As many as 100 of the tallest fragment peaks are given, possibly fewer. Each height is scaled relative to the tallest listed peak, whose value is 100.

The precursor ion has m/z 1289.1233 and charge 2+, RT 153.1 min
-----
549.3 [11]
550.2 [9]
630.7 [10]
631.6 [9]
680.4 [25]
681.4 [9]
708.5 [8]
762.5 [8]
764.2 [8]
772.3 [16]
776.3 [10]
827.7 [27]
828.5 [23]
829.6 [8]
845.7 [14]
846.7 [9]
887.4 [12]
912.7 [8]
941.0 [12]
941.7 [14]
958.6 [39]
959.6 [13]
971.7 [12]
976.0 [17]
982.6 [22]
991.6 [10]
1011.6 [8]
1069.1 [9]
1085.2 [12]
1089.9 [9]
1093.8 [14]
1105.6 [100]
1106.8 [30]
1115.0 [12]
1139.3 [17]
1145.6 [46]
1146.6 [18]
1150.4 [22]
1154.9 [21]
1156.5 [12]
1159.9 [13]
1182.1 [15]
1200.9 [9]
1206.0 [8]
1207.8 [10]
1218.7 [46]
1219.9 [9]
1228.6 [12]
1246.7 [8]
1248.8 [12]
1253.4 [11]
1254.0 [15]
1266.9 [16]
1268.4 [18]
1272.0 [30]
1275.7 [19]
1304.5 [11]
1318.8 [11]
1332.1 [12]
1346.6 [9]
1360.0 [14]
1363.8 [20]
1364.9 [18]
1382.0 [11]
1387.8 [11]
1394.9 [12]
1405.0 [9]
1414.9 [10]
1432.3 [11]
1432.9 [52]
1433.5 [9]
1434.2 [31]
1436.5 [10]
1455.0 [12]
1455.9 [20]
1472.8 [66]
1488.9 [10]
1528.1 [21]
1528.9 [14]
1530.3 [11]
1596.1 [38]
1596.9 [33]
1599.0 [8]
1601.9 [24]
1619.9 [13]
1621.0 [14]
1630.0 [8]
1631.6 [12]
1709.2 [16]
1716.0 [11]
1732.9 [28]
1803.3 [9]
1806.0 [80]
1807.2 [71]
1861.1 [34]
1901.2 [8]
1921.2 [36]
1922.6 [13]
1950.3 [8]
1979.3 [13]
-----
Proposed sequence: GYEFC[Carbamidomethyl]DPIYTLLFLQSTHLPY
Confidence in the match: confident, 99%
Alternatives: none in contention
Modifications: carbamidomethylation on C5 | Cleavages seen: 11 of 20 | Protein match: Putative adenine deaminase YerA (yerA, O34909) | Protein's organism: Bacillus subtilis
Identified fragments:
m/z 772.3: b6
m/z 958.6: y8
m/z 959.6: y8 iso1
m/z 982.6: b8
m/z 1105.6: y9
m/z 1106.8: y9 iso1
m/z 1145.6: b9
m/z 1146.6: b9 iso1
m/z 1218.7: y10
m/z 1219.9: y10 iso1
m/z 1228.6: b10-H2O
m/z 1246.7: b10
m/z 1414.9: y12-H2O
m/z 1432.9: y12
m/z 1472.8: b12
m/z 1596.1: y13
m/z 1596.9: y13 iso1
m/z 1601.9: b13-H2O
m/z 1619.9: b13
m/z 1621.0: b13 iso1
m/z 1709.2: y14
m/z 1732.9: b14
m/z 1806.0: y15
m/z 1807.2: y15 iso1
m/z 1861.1: b15
m/z 1921.2: y16

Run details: The biological material was derived from Bacillus subtilis subsp. subtilis str. 168. Experimental condition: strain: 168 trp+; material: cells; extract: trypsin digest; method: LTQ Orbitrap Elite, CID. The digestion used trypsin. Precursor fragmentation: CID. Fragment masses are of low resolution, good to about 0.5 m/z.